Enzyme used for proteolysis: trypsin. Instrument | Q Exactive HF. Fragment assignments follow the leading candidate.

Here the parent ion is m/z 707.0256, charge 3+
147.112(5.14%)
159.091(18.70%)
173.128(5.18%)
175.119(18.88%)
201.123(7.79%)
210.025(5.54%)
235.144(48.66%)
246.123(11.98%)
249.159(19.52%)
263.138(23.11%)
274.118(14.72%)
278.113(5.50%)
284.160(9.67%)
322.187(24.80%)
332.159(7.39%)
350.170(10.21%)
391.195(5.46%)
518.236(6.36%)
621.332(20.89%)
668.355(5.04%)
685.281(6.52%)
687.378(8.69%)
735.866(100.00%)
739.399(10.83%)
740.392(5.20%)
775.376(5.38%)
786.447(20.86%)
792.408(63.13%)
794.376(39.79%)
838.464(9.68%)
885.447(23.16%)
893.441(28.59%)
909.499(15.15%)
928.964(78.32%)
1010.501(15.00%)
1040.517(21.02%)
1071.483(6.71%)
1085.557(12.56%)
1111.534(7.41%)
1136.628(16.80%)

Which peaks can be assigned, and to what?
{"175.12": "y1 +R", "687.38": "y7", "786.45": "y8 +V", "1085.56": "y11 +PSD", "621.33": "y12 2+ +R", "735.87": "y15 2+ +GGD", "792.41": "y16 2+ +I", "885.45": "y17 2+ +W", "928.96": "y18 2+ +S", "1010.50": "y19 2+ +Y", "263.14": "b2 +VY", "350.17": "b3 +S", "332.16": "b3-H2O", "518.24": "b4-H2O", "235.14": "a2", "246.12": "internal-SW-CO", "274.12": "internal-SW", "159.09": "imm W"}

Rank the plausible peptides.
VYSWIGGDRPSDVGAAALER
Assignment confidence: 99%

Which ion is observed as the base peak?
The peak at m/z 735.866 comes from y15 2+, that is, the last 15 residues (GGDRPSDVGAAALER), charge 2+.